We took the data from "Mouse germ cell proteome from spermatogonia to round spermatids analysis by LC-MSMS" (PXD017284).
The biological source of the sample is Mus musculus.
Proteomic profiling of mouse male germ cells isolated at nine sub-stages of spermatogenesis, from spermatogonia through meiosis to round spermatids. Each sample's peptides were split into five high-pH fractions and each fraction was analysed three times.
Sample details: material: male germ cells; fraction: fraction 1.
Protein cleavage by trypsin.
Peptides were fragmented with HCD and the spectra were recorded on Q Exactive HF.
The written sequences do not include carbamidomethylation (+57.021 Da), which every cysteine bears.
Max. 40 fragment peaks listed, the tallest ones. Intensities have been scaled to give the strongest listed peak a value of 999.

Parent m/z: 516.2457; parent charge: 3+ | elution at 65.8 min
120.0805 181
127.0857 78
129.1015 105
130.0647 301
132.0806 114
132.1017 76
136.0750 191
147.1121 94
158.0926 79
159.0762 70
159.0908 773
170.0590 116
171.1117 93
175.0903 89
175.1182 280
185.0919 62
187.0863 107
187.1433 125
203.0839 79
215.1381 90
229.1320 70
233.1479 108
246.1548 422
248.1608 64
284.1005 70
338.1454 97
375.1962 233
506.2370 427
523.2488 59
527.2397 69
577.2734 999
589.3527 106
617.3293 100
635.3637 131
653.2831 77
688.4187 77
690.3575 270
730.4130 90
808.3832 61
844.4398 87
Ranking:
1. GGPTTGAEWLAMEAR	90%
Theoretical neutral mass: 1545.7246 Da; Mass error: -6.0 ppm; Share of listed intensity explained: 57%; Bonds covered: 6 of 14; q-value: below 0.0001; Protein: Speckle targeted PIP5K1A-regulated poly(A) polymerase (Tut1, Q8R3F9); Precursor neutral mass: 1545.715 Da; Stretches of unproven order: G1-W9
Explained peaks: 158.09 = y1-NH3, 159.08 = internal-TG, 159.09 = W immonium, 175.09 = internal-AM-CO, 175.12 = y1, 203.08 = internal-AM, 246.15 = y2, 375.20 = y3, 506.24 = y4, 577.27 = y5, 653.28 = b8-H2O, 690.36 = y6